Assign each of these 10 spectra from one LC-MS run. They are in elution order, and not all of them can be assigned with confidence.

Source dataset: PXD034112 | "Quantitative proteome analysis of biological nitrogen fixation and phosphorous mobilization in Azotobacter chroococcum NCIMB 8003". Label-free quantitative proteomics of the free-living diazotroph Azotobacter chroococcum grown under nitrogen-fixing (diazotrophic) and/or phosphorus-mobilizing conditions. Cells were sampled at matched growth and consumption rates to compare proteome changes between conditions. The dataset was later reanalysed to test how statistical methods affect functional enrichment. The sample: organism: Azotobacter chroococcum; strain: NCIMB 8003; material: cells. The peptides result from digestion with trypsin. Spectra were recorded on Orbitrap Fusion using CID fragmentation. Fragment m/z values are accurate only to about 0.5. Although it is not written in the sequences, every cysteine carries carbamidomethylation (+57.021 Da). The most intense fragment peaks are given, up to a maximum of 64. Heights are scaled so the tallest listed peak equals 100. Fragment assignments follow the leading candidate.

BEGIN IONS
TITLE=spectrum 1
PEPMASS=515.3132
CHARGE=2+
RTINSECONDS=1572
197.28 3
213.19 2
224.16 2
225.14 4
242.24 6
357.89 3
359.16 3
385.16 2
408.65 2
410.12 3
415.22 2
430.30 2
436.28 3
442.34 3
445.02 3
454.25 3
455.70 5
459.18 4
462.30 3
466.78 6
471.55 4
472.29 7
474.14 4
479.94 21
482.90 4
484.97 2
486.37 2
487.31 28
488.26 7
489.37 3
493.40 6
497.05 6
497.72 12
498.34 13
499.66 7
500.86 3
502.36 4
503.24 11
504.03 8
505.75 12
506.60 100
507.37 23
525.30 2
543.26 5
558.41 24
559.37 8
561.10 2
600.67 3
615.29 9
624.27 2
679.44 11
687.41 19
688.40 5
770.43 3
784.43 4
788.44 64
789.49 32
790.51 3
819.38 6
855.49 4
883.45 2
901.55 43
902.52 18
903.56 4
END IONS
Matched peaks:
- y4, 430.30
- y5, 487.31
- y6, 558.41
- y7, 687.41
- y8, 788.44
- y9, 901.55
- b2, 242.24
- b4, 472.29
- b5, 543.26
- b8, 784.43
- b9, 855.49
- y8-H2O, 770.43
- y9-H2O, 883.45
- b2-H2O, 224.16
- b2-NH3, 225.14
- b4-H2O, 454.25
- b5-H2O, 525.30
- precursor-H2O^2, 506.60
- y5 M+1, 488.26
- y6 M+1, 559.37
- y7 M+1, 688.40
- y8 M+1, 789.49
- y9 M+1, 902.52
Sequence: KLTEAGALAR (confidence 0.99)

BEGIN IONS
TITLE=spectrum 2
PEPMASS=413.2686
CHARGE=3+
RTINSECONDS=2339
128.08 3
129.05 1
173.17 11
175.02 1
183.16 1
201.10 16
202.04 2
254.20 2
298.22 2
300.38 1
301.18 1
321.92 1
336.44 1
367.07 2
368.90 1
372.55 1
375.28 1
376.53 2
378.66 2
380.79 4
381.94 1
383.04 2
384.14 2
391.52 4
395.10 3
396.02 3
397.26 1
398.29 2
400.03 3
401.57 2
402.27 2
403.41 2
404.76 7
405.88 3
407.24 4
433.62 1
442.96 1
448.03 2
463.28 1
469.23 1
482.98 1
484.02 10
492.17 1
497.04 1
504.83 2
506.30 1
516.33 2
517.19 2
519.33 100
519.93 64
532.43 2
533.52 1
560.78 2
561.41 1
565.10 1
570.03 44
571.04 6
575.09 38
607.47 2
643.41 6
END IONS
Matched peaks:
- y8^2, 484.02
- y9^2, 519.33
- y10^2, 570.03
- b2, 201.10
- y3-H2O, 398.29
- a2, 173.17
Sequence: VTAARPLIQIR (confidence 0.99)

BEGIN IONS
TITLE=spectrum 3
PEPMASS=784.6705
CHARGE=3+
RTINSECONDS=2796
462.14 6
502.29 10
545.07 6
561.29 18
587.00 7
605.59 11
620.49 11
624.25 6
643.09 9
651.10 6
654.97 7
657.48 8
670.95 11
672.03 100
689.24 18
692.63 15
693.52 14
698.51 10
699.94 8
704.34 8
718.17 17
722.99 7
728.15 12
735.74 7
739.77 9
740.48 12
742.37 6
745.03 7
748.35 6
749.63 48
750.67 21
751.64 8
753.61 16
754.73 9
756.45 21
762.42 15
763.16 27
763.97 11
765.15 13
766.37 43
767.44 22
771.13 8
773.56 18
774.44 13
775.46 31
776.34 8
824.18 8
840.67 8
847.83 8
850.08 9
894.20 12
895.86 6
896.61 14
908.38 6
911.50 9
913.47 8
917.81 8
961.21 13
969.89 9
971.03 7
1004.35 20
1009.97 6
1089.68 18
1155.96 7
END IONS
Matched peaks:
- y4, 561.29
- y5, 689.24
- y17^2, 1009.97
- b7, 742.37
- b12^2, 624.25
- b16^2, 896.61
- b17^2, 961.21
- b19^2, 1089.68
Sequence: M[+15.9949]GEVHDGAATM[+15.9949]DWMVQEQER (confidence 0.40); else M[+15.9949]GEVHDGAATMDWM[+15.9949]VQEQER (confidence 0.25); else MGEVHDGAATM[+15.9949]DWM[+15.9949]VQEQER (confidence 0.20)
The site of the modification is ambiguous.

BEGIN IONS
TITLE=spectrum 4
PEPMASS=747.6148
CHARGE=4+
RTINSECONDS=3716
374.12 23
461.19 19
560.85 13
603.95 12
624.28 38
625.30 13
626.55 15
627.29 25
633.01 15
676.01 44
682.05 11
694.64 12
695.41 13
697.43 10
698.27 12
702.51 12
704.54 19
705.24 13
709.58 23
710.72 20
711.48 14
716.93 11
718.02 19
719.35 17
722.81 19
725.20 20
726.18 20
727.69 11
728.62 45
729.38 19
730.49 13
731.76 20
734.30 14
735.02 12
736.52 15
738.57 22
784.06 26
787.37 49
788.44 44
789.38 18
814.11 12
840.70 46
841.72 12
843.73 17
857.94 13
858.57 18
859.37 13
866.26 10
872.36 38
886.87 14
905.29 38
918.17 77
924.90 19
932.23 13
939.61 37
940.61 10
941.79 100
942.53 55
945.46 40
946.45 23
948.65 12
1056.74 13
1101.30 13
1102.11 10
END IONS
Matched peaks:
- y3, 374.12
- y4, 461.19
- y5, 624.28
- y6, 787.37
- y8, 945.46
- b15^2, 784.06
- b16^2, 840.70
- b17^2, 905.29
- b18^2, 948.65
- b21^2, 1101.30
- b24^3, 872.36
- b26^3, 941.79
- b18-H2O^2, 939.61
- y5 M+1, 625.30
- y8 M+1, 946.45
Sequence: AIHYSNAGIKQPNDGIESFSAYYSHAF (confidence 0.99)

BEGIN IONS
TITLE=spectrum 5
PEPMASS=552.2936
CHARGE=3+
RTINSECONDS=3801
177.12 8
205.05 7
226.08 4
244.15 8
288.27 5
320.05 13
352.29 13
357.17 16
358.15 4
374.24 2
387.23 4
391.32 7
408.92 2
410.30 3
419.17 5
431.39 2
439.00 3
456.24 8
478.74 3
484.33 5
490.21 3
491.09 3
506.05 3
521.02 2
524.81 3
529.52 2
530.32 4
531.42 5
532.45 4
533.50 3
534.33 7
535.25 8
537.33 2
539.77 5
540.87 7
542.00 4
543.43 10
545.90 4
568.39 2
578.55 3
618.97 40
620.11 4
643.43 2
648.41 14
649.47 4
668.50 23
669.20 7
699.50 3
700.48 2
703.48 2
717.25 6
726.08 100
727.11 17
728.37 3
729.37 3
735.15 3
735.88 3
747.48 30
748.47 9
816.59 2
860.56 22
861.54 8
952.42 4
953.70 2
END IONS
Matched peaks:
- y6, 703.48
- y6^2, 352.29
- y7, 816.59
- y7^2, 408.92
- y8^2, 490.21
- y10^2, 618.97
- y11^2, 668.50
- y12^2, 726.08
- b2, 205.05
- b3, 320.05
- b4, 419.17
- b8, 952.42
- y3-H2O, 357.17
- a2, 177.12
- a6, 648.41
Sequence: GFDVEQYLSLKEAR (confidence 0.90)

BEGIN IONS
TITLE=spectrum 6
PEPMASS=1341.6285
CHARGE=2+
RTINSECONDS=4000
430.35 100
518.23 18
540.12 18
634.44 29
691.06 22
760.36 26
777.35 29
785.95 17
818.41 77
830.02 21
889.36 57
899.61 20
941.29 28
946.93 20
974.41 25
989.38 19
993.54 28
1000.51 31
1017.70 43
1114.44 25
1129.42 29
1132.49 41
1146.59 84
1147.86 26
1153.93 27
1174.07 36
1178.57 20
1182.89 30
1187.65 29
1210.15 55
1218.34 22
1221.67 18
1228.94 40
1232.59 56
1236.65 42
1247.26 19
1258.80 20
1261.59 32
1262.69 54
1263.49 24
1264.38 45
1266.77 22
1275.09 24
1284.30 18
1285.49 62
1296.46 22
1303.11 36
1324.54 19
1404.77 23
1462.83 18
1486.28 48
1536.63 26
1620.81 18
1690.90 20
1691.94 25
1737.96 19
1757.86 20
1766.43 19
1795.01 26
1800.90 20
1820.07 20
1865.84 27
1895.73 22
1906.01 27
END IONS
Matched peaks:
- y4, 430.35
- y7, 818.41
- y8, 889.36
- y9, 1017.70
- y10, 1146.59
- y11, 1261.59
- y15, 1690.90
- y17, 1906.01
- b6, 777.35
- b13, 1536.63
- y9-NH3, 1000.51
- y16-H2O, 1800.90
- b6-NH3, 760.36
- b8-H2O, 974.41
- y15 M+1, 1691.94
Sequence: CPDQYLSQNDSLDEQAFLQPGTR (confidence 0.90)

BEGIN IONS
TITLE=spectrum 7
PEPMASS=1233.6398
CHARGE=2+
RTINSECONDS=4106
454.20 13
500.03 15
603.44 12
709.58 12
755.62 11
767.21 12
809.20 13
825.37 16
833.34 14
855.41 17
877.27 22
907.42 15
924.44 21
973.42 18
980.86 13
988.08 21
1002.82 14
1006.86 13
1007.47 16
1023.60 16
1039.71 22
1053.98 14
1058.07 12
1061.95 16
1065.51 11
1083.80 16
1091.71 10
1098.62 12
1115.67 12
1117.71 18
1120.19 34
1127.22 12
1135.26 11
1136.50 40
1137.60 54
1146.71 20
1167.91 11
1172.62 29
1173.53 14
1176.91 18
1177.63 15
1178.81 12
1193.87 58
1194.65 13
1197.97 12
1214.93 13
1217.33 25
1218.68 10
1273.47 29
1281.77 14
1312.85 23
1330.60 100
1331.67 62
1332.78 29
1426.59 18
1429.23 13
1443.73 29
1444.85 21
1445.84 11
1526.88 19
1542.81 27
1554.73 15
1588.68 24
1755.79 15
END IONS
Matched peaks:
- y12, 1115.67
- y13, 1172.62
- y15, 1330.60
- y16, 1443.73
- y17, 1542.81
- b7, 825.37
- b8, 924.44
- b9, 1023.60
- b10, 1136.50
- b11, 1193.87
- b8-NH3, 907.42
- y13 M+1, 1173.53
- y15 M+1, 1331.67
- y16 M+1, 1444.85
Sequence: AVYNYDVVVIGTGPAGEGAAMNAVK (confidence 0.90)

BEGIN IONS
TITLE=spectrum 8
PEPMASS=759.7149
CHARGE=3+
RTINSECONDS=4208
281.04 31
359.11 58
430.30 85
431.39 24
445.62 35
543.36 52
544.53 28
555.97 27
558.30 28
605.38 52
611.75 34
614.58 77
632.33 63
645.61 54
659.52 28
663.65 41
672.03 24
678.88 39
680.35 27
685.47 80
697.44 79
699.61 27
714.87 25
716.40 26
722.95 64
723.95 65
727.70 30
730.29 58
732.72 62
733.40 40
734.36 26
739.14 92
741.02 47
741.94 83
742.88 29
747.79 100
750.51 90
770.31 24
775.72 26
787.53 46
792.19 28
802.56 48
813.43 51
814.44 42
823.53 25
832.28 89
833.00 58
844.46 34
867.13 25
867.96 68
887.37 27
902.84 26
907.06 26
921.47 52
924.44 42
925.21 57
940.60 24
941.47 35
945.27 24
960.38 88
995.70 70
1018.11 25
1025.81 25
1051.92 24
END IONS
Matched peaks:
- y3, 359.11
- y4, 430.30
- y5, 543.36
- y6, 614.58
- y7, 685.47
- y8, 813.43
- y10, 941.47
- y14^2, 678.88
- b6, 605.38
- b9, 921.47
- b14^2, 697.44
- b15^2, 732.72
- b17^2, 832.28
- b18^2, 867.96
- b19^2, 924.44
- b20^2, 960.38
- b21^2, 995.70
- b22^2, 1051.92
- b7-NH3, 716.40
- b17-H2O^2, 823.53
- y4 M+1, 431.39
Sequence: SM[+15.9949]GVDVQGMSAEQGAQAALAAIR (confidence 0.85)

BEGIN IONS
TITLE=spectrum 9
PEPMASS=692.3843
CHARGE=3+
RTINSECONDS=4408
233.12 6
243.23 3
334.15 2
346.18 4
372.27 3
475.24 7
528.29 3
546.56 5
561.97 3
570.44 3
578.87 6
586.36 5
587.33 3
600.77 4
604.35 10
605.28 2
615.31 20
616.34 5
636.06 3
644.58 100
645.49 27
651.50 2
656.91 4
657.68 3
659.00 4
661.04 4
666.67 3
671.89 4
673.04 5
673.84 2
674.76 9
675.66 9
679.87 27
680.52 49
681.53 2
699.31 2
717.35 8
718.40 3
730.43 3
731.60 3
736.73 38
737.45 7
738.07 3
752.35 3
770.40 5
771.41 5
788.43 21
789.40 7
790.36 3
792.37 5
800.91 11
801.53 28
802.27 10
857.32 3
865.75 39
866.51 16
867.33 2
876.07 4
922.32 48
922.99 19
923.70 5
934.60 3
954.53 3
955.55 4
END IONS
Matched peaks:
- y9, 954.53
- y12^2, 644.58
- y13^2, 679.87
- y14^2, 736.73
- y15^2, 800.91
- y16^2, 865.75
- y17^2, 922.32
- y17^3, 615.31
- b2, 233.12
- b3, 346.18
- b4, 475.24
- b5, 604.35
- b6, 717.35
- b7, 788.43
- b7-H2O, 770.40
- b5 M+1, 605.28
- b6 M+1, 718.40
- b7 M+1, 789.40
Sequence: TMLEEIAPVHPAAWVALAR (confidence 0.98)

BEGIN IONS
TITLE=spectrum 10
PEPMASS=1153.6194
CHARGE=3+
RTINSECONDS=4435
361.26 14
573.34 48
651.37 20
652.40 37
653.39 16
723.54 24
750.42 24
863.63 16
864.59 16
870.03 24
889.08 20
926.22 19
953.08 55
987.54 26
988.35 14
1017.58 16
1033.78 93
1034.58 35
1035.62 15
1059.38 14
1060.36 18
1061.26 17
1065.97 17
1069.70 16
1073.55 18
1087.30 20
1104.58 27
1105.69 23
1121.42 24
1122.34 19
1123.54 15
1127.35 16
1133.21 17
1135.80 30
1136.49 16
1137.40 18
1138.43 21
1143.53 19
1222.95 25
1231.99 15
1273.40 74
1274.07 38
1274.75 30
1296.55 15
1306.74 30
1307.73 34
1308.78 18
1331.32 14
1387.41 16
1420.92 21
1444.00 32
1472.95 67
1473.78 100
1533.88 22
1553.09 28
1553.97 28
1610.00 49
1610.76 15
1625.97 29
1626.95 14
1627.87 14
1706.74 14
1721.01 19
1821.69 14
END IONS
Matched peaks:
- y3, 361.26
- y5, 573.34
- y9, 987.54
- y11, 1143.53
- y17, 1625.97
- y18^2, 870.03
- y22^2, 1060.36
- y23^2, 1138.43
- y30^2, 1472.95
- y31^2, 1553.09
- b16, 1721.01
- b29^2, 1444.00
- b6-H2O, 651.37
- b6-NH3, 652.40
- b10 or y10-NH3, 1069.70
- b21^2 or y32^3, 1073.55
- b6-NH3 M+1, 653.39
- y9 M+1, 988.35
- y17 M+1, 1626.95
Sequence: IQICPGEAEADRPALVIGPGTGLGVSTLLPDGER (confidence 0.90)